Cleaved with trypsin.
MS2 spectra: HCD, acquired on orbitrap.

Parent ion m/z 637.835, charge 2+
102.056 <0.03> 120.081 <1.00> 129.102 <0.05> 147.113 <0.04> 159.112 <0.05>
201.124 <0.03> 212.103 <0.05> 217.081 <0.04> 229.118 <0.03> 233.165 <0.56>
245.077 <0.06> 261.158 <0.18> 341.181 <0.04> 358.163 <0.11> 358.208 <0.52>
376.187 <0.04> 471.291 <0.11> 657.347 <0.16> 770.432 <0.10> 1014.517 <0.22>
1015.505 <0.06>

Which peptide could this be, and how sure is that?
FLDELGELPNK
Conf.: 99%
Next best: none close

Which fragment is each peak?
imm E (102.06), imm F (120.08), y1-H2O (129.10), y1 (147.11), internal LD-CO (201.12), internal PN (212.10), internal DE-CO (217.08), internal LD (229.12), a2 (233.17), internal DE (245.08), b2 (261.16), y3-NH3 (341.18), internal LDE (358.16), y3 (358.21), b3 (376.19), y4 (471.29), y6 (657.35), y7 (770.43), b9 (1014.52)